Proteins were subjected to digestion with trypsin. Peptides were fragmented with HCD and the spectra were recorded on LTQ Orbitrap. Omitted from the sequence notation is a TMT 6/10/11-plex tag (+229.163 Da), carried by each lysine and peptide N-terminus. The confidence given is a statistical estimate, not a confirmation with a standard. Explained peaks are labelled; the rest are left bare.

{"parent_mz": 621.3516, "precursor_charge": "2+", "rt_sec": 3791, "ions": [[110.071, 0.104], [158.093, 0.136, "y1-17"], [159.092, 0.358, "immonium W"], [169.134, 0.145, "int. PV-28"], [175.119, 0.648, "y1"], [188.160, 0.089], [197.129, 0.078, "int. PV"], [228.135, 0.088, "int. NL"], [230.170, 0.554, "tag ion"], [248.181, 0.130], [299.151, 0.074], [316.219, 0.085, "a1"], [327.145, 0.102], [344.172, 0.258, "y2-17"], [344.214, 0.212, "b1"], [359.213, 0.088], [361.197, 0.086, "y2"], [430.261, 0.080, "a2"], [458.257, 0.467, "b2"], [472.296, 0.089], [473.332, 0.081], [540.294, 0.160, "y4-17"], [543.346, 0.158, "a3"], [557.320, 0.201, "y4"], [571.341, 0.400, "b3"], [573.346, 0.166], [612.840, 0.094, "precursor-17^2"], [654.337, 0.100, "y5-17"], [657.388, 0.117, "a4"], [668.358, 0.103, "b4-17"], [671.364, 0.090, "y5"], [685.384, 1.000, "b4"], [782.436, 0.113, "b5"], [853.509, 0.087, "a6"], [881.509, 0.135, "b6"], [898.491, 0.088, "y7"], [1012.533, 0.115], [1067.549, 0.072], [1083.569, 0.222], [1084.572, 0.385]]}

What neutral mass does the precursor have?
1240.689 Da. Working: subtract the proton mass 1.00728 from the m/z, then multiply by 2.

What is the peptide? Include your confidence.
- NNLNPVWR, probability 99%

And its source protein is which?
Copine-3 (CPNE3, O75131), residues 185 to 192.

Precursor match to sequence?
A theoretical m/z of 621.3512 puts the error at +0.6 ppm.

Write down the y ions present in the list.
y1, y2, y4, y5 and y7.